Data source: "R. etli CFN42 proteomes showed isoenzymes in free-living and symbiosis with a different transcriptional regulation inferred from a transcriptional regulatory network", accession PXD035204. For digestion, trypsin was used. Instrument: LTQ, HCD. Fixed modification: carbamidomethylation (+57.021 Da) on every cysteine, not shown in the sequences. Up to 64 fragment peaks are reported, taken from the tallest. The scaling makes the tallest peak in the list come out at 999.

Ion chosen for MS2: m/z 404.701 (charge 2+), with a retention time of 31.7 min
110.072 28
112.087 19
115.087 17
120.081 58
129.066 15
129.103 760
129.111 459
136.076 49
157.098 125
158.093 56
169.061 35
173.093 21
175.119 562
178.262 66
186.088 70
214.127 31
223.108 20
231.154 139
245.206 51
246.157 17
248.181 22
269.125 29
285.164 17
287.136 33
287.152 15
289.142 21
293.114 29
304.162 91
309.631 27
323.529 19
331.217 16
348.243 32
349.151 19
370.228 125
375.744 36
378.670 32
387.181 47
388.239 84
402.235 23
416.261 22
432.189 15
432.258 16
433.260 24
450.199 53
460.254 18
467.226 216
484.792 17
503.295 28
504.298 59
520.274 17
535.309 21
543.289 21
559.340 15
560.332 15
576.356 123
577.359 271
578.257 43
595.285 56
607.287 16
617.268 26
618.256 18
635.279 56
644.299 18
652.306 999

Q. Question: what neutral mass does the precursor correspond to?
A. 807.387 Da, which is the difference m/z − 1.00728 multiplied by 2.

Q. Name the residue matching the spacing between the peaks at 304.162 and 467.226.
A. The difference is 163.064, which corresponds to tyrosine (Y), residue mass 163.063.

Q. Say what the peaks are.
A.
175.119  y_1 +R
304.162  y_2 +E
467.226  y_3 +Y
595.285  y_4 +Q
652.306  y_5 +G
157.098  b_2 +GV
158.093  y_1-NH3
287.136  y_2-NH3
450.199  y_3-NH3
578.257  y_4-NH3
289.142  y_4-H2O²⁺
635.279  y_5-NH3
129.103  a_2
186.088  int. GQ
293.114  int. YE
349.151  int. GQY
112.087  imm. R-NH3
136.076  imm. Y

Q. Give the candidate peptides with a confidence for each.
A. GVGQYER [0.99]

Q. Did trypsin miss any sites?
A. The peptide contains none.

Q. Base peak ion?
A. Assignment for m/z 652.306: y_5, i.e. the last 5 residues (GQYER), charge 1+.